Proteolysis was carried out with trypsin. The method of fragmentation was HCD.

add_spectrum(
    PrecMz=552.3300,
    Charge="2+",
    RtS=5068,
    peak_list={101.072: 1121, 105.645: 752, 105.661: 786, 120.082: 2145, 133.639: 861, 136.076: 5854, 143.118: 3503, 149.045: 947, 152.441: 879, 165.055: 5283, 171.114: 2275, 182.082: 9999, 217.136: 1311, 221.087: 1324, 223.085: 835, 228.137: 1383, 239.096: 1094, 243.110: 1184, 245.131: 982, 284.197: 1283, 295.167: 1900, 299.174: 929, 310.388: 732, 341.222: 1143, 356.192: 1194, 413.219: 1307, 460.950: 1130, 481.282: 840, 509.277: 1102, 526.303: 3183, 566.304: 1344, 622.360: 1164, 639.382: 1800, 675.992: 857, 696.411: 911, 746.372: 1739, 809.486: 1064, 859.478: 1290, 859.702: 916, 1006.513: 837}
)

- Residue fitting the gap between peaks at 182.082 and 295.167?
  For a gap of 113.085, the match is leucine or isoleucine (L/I), with residue mass 113.084.

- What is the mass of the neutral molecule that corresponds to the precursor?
  1102.645 Da, obtained as 2 × (m/z − 1.00728).

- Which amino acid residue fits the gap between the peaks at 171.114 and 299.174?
  The residue matching the gap of 128.060 is glutamine (Q), residue mass 128.059.

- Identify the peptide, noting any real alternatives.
  AVQNIILGIY
How sure: 99%

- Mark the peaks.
  101.072 -> imm Q | 136.076 -> imm Y | 143.118 -> a2 | 171.114 -> b2 | 182.082 -> y1 | 228.137 -> internal VQ | 243.110 -> internal QN | 284.197 -> internal ILG | 295.167 -> y2 | 299.174 -> b3 | 341.222 -> internal NII | 356.192 -> internal QNI | 413.219 -> b4 | 509.277 -> b5-NH3 | 526.303 -> b5 | 622.360 -> b6-NH3 | 639.382 -> b6 | 809.486 -> b8

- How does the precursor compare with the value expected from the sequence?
  A theoretical m/z of 552.3266 puts the error at +6.2 ppm.

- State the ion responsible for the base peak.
  The annotation at m/z 182.082 is y1, which stands for the last residue (Y), charge 1+.